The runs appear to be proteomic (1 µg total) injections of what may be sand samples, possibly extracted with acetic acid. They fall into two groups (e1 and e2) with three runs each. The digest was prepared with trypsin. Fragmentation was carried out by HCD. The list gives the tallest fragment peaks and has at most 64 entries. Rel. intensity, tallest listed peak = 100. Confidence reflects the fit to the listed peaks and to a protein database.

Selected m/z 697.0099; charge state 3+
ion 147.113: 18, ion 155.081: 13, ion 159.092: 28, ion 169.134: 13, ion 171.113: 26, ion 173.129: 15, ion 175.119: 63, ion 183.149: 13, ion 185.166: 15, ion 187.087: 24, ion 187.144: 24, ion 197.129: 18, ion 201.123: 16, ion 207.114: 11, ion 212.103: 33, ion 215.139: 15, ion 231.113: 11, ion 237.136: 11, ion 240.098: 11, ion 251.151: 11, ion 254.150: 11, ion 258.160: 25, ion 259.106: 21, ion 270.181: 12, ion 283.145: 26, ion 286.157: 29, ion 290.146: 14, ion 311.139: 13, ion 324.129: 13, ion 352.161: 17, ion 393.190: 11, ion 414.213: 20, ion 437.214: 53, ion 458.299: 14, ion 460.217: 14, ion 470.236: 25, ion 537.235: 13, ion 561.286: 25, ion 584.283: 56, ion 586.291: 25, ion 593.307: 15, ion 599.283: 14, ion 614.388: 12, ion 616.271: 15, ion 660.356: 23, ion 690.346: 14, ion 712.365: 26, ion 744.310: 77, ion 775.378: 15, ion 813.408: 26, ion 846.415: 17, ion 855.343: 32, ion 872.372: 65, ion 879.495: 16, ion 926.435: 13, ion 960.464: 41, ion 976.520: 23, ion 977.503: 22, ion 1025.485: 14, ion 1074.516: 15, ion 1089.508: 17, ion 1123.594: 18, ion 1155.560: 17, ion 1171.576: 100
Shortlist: {"VWQFGSNVPNFTLEGHEK": "99%"}
Formula: C96H137N25O28 | Theoretical neutral mass: 2088.0065 Da | Precursor error: +0.7 ppm | Matched intensity: 36% | Bond coverage: 12 of 17 | Neutral mass: 2088.008 Da | Order not fixed by the main ion series: V1-W2, G5-V8, H16-E17
Ion assignments:
| m/z | ion |
|---|---|
| 1171.576 | y10 |
| 437.214 | int(LEGH) |
| 960.464 | y8 |
| 286.157 | b2 |
| 159.092 | imm W |
| 813.408 | y7 |
| 712.365 | y6 |
| 258.160 | a2 |
| 470.236 | y4 |
| 586.291 | y10 2+ |
| 561.286 | b4 |
| 259.106 | int(GSN) |
| 414.213 | b3 |
| 147.113 | y1 |
| 1074.516 | y9 |
| 599.283 | y5 |
| 460.217 | int(PNFT) |
| 324.129 | int(EGH) |
| 207.114 | y3 2+ |